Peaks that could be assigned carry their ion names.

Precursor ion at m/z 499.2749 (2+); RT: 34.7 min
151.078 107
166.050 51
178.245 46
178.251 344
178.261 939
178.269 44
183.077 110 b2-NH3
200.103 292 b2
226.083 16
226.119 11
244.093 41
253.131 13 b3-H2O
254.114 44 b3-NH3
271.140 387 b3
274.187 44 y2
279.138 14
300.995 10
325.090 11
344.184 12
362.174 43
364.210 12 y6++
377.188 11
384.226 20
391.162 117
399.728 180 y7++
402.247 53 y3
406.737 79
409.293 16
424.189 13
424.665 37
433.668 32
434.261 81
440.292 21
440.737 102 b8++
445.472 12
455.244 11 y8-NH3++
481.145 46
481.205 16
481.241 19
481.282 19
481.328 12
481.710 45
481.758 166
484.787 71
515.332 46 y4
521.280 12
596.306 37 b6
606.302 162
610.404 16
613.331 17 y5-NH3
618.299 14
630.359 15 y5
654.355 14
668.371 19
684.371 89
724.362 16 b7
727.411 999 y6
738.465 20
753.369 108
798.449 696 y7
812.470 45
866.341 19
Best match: AQAPDLQRV - confident, 99%
Modifications: none | Molecular formula: C42H72N14O14 | Monoisotopic mass: 996.5352 Da | Error: +0.0 ppm | Explained intensity: 50% | Backbone bonds with an ion: 7 of 8 | Protein's organism: Homo sapiens | Order not shown by the fragments: A1-Q2

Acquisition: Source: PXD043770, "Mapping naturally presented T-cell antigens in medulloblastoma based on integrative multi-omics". The sample comes from Homo sapiens. The sample: material: brain tumor tissue; clinical group: medulloblastoma; extract: HLA class I immunoprecipitation (W6/32). Enzyme: none (no digestion step). Mass spectrometer Orbitrap Fusion Lumos, fragmentation CID.